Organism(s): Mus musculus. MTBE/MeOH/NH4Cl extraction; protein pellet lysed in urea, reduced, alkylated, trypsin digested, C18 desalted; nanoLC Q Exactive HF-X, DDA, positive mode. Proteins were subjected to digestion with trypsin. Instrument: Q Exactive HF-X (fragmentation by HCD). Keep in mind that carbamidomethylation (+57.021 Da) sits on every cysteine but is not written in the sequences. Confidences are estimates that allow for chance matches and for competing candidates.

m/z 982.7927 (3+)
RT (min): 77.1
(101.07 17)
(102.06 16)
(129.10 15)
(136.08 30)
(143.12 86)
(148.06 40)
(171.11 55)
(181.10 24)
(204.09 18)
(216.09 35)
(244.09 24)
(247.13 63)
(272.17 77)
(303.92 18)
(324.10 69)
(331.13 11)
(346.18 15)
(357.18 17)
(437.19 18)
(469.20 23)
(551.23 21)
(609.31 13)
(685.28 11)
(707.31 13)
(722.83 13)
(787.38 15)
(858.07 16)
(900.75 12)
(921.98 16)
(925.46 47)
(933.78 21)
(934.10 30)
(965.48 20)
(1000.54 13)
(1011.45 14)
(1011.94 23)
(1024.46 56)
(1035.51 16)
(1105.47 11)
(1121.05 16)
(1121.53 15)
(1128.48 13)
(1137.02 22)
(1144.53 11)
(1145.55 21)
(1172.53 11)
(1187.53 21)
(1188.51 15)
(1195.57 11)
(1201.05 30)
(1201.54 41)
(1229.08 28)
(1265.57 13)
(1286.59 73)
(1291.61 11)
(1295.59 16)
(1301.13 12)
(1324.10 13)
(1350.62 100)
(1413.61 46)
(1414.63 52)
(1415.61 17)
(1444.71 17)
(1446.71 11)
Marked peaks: 101.07 immonium Q, 102.06 immonium E, 143.12 a_2, 148.06 y_1, 171.11 b_2, 247.13 y_2, 331.13 NSE internal, 357.18 b_4, 787.38 b_14²⁺, 925.46 b_8, 1011.45 y_18²⁺, 1035.51 b_18²⁺, 1121.05 b_20²⁺, 1229.08 b_22²⁺, 1286.59 b_23²⁺, 1295.59 y_22²⁺, 1324.10 y_23²⁺, 1350.62 b_24²⁺, 1444.71 b_13
Leading candidate: GLEGPWERPPPLDEPQRDGNSEDQVE, highly likely, 90%
Molecular formula: C125H188N36O47 | Precursor error: +4.6 ppm | Matched intensity: 39% | Bonds covered: 12 of 25 | Taxon: Mus musculus | Precursor neutral mass: 2945.356 Da | Termini: one end was not made by the enzyme